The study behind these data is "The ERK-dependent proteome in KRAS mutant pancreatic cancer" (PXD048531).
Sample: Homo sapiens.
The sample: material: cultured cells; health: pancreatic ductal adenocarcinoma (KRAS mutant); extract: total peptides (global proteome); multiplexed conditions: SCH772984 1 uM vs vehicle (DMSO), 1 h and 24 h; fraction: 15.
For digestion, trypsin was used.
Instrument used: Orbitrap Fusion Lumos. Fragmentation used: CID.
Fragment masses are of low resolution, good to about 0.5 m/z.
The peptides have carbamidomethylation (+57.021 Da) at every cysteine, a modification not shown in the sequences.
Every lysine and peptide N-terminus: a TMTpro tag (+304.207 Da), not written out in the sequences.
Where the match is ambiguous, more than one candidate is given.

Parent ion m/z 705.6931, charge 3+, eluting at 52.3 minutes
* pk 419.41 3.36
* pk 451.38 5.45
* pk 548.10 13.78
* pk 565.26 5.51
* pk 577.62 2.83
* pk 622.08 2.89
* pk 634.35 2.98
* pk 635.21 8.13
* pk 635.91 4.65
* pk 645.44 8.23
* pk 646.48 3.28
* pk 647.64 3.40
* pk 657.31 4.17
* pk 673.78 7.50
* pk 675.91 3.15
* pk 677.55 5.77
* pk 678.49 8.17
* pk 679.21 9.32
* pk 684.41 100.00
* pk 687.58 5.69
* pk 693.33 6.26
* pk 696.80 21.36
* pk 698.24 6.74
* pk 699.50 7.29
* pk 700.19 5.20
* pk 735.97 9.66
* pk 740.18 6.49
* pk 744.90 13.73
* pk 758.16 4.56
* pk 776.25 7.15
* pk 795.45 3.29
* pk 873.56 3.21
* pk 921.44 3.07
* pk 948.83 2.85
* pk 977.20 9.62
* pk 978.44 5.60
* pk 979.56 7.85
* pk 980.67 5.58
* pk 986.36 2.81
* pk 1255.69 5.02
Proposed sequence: NPEISHM(+15.99)LNNPELMR
Reliability: 0.99
Alternative assignments: none
Formula: C83[13C]7H148N24[15N]2O28S2; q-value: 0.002; From protein: Ubiquilin-4 (UBQLN4, Q9NRR5); Protein positions: 232-246; Precursor neutral mass: 2114.057 Da; Order taken from the database: N1-S5, H6-M7, N9-P11, E12-R15
Explained peaks:
y4	548.10
b7 2+	565.26
b8 2+	622.08
y10 2+	635.91
y5 or b3	645.44
b9 2+ or y11 2+	679.21
y12 2+ or b10 2+	735.97
y7	873.56